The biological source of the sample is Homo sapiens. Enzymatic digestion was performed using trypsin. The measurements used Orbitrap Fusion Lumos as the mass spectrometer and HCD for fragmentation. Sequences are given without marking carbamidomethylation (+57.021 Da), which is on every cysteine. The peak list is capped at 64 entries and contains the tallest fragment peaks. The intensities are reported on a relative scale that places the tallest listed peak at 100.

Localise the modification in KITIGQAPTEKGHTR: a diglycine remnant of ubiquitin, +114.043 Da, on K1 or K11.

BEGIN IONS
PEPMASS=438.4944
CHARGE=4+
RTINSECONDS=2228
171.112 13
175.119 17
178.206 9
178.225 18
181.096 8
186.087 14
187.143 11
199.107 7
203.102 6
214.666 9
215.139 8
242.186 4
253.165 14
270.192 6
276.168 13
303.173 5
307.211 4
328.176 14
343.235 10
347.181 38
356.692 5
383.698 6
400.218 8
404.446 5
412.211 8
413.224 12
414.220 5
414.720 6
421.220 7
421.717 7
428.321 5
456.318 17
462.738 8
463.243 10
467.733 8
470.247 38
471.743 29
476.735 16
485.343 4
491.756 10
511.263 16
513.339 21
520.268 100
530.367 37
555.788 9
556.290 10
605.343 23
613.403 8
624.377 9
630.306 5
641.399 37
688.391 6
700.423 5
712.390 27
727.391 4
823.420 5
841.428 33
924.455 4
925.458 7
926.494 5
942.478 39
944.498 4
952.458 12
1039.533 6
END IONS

The ions y8+++ at 347.181, y8++ at 520.268 and y7+ at 942.478 fit K11 and not K1. The modified residue is K11: KITIGQAPTEK[+114.0429]GHTR.

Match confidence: 0.99
Labelled peaks:
ion	m/z
y1+	175.119
y2+	276.168
y3+	413.224
y4+	470.247
y5+	712.390
y5++	356.692
y6+	841.428
y6++	421.220
y7+	942.478
y7++	471.743
y8+	1039.533
y8++	520.268
y8+++	347.181
y9++	555.788
b2+	242.186
b3+	343.235
b4+	456.318
b5+	513.339
b6+	641.399
y6-H2O+	823.420
y6-H2O++	412.211
y7-NH3+	925.458
y7-H2O++	462.738
y8-H2O++	511.263
b6-NH3+	624.377
a4+	428.321
a5+	485.343
a6+	613.403
int(IG)	171.112
int(PT-H2O)	181.096
int(GQ)	186.087
int(IT-CO)	187.143
int(PT)	199.107
int(IT)	215.139
int(TIGQ)	400.218
y6++ isotope	421.717
y9++ isotope	556.290